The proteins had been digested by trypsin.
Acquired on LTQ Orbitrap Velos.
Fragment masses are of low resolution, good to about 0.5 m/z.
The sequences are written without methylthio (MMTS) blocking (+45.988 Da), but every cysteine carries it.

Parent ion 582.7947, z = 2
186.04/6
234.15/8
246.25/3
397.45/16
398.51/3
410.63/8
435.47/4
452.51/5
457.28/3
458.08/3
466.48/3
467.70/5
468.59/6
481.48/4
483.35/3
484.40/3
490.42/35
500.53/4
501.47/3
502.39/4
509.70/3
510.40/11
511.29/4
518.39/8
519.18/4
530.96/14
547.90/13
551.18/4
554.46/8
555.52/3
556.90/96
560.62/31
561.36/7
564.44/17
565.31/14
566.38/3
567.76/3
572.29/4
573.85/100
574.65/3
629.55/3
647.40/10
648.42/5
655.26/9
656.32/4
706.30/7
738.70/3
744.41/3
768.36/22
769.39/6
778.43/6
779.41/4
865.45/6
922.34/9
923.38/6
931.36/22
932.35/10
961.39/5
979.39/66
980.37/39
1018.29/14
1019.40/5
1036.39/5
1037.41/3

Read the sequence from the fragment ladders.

For the precursor at m/z 582.7947 in charge state 2+, the neutral mass is 1163.575 Da.

y series, C-terminal end first, starting from the mass of water plus a proton (19.018):
y2 234.15: +215.13 = perhaps K/Q + S, or N + T (order unknown)
y3 397.45: +163.30 = Y
y4 510.40: +112.95 = L/I
y5 647.40: +137.00 = H
y6 778.43: +131.03 = M
y7 865.45: +87.02 = S
y8 922.34: +56.89 = G
y9 979.39: +57.05 = G
From: last y ion; to: whole peptide (MH+); difference: 185.19 = perhaps A + N, or G + K/Q (order unknown)

b series read N-terminus first; origin at a proton (1.007):
b2 186.04: +185.03 = perhaps A + N, or G + K/Q (order unknown)
b 518.39: +332.35 = a gap that this step does not resolve
b 655.26: +136.87 = H
b 768.36: +113.10 = L/I
b 931.36: +163.00 = Y
b 1018.29: +86.93 = S
Delta mass, final b ion to full peptide (MH+ minus water): 128.28 = K/Q

Combined: <185.03>GGSMHLYS(K/Q). These steps give only the mass of each gap. Leu and Ile weigh the same, so both are written L.

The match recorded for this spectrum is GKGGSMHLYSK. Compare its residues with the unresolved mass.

Gap 185.03 -> GK (185.116)
Its calculated mass is 1163.576 Da, and the precursor gives 1163.575.

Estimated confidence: very high
Matched peaks: 234.15: y2, 397.45: y3, 510.40: y4, 647.40: y5, 778.43: y6, 865.45: y7, 922.34: y8, 979.39: y9, 490.42: y9(2+), 186.04: b2, 518.39: b6, 655.26: b7, 768.36: b8, 931.36: b9, 1018.29: b10, 961.39: y9-H2O, 573.85: prec-H2O(2+), 398.51: y3+i, 511.29: y4+i, 648.42: y5+i, 656.32: b7+i, 769.39: b8+i, 779.41: y6+i, 923.38: y8+i, 932.35: b9+i, 980.37: y9+i, 1019.40: b10+i